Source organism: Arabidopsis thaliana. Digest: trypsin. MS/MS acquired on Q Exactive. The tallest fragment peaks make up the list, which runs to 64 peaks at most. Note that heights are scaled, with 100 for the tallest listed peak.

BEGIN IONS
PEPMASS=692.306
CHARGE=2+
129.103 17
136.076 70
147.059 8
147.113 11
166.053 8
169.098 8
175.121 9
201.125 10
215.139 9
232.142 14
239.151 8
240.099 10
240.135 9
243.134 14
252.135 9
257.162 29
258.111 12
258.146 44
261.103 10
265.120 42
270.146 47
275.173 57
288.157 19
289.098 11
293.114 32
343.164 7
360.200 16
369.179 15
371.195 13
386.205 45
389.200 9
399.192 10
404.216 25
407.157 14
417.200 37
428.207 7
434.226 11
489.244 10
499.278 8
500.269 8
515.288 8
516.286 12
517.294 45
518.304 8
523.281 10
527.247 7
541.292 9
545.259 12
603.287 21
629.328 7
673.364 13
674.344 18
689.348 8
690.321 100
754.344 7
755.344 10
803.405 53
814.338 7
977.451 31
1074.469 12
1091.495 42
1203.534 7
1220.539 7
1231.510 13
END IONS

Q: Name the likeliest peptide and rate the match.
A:
- YENC[+71.0371]LSNEQGR, probability 0.90

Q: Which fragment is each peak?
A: 136.076 = immonium Y | 175.121 = y1 | 232.142 = y2 | 265.120 = a2 | 293.114 = b2 | 360.200 = y3 | 407.157 = b3 | 489.244 = y4 | 603.287 = y5 | 690.321 = y6 | 803.405 = y7 | 977.451 = y8 | 1074.469 = y9-17 | 1091.495 = y9 | 1220.539 = y10

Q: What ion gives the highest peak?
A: mz=690.321; ion=y6; description=the last 6 residues (SNEQGR), charge 1+

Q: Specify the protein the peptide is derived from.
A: Isocitrate lyase (ICL, P28297), residues 348 to 358; number of other genes with the same peptide: 1.

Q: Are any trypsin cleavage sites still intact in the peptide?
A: No site was missed.